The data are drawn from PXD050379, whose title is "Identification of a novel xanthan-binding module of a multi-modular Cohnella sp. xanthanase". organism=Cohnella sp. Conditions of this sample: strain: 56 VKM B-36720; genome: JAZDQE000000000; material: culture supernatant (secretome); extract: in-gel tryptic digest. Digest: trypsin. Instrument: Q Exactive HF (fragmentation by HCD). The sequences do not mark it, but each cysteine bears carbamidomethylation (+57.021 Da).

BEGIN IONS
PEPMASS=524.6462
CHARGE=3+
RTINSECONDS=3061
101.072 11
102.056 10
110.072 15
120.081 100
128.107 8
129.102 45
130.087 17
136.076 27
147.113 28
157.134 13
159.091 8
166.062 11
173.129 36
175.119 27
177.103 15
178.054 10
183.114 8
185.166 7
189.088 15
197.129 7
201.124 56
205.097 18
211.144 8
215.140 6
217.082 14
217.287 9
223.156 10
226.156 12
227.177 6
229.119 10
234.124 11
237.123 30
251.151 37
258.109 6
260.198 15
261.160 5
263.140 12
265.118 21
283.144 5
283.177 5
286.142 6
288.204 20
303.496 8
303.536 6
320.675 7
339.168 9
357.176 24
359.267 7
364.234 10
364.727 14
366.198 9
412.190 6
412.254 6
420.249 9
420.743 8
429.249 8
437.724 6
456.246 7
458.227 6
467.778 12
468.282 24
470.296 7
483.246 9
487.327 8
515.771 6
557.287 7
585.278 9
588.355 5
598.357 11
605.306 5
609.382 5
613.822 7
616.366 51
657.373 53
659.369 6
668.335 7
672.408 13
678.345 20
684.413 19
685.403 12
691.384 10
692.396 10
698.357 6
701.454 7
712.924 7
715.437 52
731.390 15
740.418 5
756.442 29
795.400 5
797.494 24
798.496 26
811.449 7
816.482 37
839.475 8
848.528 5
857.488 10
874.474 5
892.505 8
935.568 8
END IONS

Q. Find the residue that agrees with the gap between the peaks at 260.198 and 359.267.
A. The distance between the peaks is 99.069, which fits the residue mass of valine (V), 99.068.

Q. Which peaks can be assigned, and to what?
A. 147.113 y_1, 260.198 y_2, 359.267 y_3, 487.327 y_4, 616.366 y_5, 715.437 y_6, 816.482 y_7, 684.413 y_12^2, 712.924 y_13^2, 205.097 b_2, 657.373 b_6, 756.442 b_7, 857.488 b_8, 429.249 b_8^2, 129.102 y_1-18, 130.087 y_1-17, 470.296 y_4-17, 598.357 y_5-18, 320.675 b_6-17^2, 839.475 b_8-18, 420.249 b_8-18^2, 420.743 b_8-17^2, 177.103 a_2, 283.177 internal-GPK, 339.168 internal-VEQ-18, 357.176 internal-VEQ, 456.246 internal-VEQV, 458.227 internal-TVEQ, 101.072 imm(Q), 102.056 imm(E), 120.081 imm(F)

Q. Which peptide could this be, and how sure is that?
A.
* FGPKLNVTVEQVIK - 0.99